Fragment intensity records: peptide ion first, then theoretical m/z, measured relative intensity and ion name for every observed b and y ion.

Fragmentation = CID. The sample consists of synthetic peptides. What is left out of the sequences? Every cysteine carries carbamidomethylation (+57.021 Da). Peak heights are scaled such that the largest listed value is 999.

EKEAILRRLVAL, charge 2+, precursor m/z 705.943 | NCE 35
{258.145, 40} = b2
{302.207, 13} = y3
{387.187, 46} = b3
{415.292, 10} = y4
{420.751, 19} = b7++
{420.793, 19} = y7++
{458.225, 15} = b4
{477.335, 59} = y8++
{498.801, 110} = b8++
{512.853, 879} = y9++
{555.343, 25} = b9++
{571.309, 163} = b5
{571.393, 163} = y5
{577.374, 78} = y10++
{604.877, 199} = b10++
{640.396, 859} = b11++
{641.422, 999} = y11++
{684.393, 112} = b6
{727.494, 31} = y6
{840.494, 89} = b7
{840.578, 89} = y7
{953.662, 16} = y8
{996.595, 11} = b8
{1024.699, 32} = y9
{1109.679, 4} = b9
{1279.784, 7} = b11
{1281.837, 3} = y11

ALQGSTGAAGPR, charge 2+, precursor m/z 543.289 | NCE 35
{175.119, 8} = y1
{185.128, 60} = b2
{272.172, 50} = y2
{313.187, 121} = b3
{315.172, 4} = y7++
{329.193, 302} = y3
{358.688, 2} = y8++
{370.208, 79} = b4
{387.199, 1} = y9++
{400.230, 149} = y4
{451.228, 999} = y10++
{457.241, 70} = b5
{471.267, 74} = y5
{507.770, 46} = y11++
{528.289, 272} = y6
{558.288, 52} = b6
{615.310, 24} = b7
{629.337, 201} = y7
{686.347, 54} = b8
{716.369, 140} = y8
{757.384, 151} = b9
{773.390, 689} = y9
{814.405, 36} = b10
{901.449, 116} = y10
{911.458, 3} = b11
{1014.533, 1} = y11

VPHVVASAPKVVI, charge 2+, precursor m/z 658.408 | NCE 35
{197.128, 5} = b2
{231.170, 13} = y2
{302.184, 1} = b6++
{330.239, 6} = y3
{334.187, 34} = b3
{357.231, 5} = y7++
{381.219, 4} = b8++
{429.745, 9} = b9++
{433.256, 70} = b4
{442.284, 7} = y9++
{458.334, 11} = y4
{491.818, 6} = y10++
{493.793, 59} = b10++
{532.324, 81} = b5
{543.327, 317} = b11++
{555.386, 99} = y5
{560.348, 999} = y11++
{592.861, 784} = b12++
{603.361, 81} = b6
{608.874, 71} = y12++
{626.424, 63} = y6
{690.393, 45} = b7
{713.456, 64} = y7
{761.430, 163} = b8
{784.493, 114} = y8
{858.483, 9} = b9
{883.561, 217} = y9
{982.630, 49} = y10
{986.578, 35} = b10
{1085.647, 48} = b11
{1119.688, 21} = y11
{1184.715, 24} = b12
{1216.741, 1} = y12